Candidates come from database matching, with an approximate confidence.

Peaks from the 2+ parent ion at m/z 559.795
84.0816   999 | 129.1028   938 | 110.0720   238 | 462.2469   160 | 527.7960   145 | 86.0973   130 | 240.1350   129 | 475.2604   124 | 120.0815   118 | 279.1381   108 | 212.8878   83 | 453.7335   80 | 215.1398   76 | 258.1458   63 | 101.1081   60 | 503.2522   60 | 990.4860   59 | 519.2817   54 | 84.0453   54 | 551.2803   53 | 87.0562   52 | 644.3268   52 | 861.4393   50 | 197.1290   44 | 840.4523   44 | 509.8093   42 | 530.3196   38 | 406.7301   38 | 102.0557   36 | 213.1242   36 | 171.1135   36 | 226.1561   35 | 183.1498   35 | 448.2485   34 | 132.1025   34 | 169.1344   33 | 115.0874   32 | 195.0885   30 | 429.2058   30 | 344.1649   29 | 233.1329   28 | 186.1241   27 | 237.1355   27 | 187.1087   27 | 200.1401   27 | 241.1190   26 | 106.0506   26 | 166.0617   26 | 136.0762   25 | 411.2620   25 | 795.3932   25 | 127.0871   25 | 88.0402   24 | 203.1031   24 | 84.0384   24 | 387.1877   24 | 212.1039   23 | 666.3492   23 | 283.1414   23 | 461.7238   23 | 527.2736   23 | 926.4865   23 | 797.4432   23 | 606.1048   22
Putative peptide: KEEEKPVM[Oxidation]L
ID confidence: 99%
Calculated mass: 1117.5689 Da
Bonds covered: 6 of 8
Protein match: Inositol 1,4,5-trisphosphate-gated calcium channel ITPR1 (ITPR1, Q14643)
Species: Homo sapiens
Observed mass: 1117.575 Da
Assignments:
m/z 132.1025: y1
m/z 279.1381: y2
m/z 475.2604: y4
m/z 861.4393: y7
m/z 990.4860: y8
m/z 258.1458: b2
m/z 387.1877: b3
m/z 644.3268: b5
m/z 840.4523: b7
m/z 215.1398: y2-CH4SO
m/z 411.2620: y4-CH4SO
m/z 797.4432: y7-CH4SO
m/z 926.4865: y8-CH4SO
m/z 240.1350: b2-H2O
m/z 241.1190: b2-NH3
m/z 101.1081: a1
m/z 527.7960: precursor-CH4SO(2+)
m/z 551.2803: precursor-NH3(2+)
m/z 84.0453: immonium E-H2O
m/z 84.0816: immonium K-NH3
m/z 86.0973: immonium L/I
m/z 102.0557: immonium E

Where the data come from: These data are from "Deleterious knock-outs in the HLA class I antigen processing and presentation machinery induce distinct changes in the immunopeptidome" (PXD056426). The sample under study is from Homo sapiens. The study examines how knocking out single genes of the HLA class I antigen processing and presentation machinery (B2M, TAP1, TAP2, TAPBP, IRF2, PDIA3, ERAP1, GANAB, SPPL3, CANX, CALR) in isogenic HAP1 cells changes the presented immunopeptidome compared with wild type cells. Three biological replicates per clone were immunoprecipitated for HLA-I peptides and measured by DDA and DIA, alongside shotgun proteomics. Sample details: strain: HAP1; material: cultured cells; extract: HLA class I immunopeptides (W6/32 immunoprecipitation). Measurement was carried out with no protease digestion. MS2 spectra: HCD, acquired on Q Exactive HF.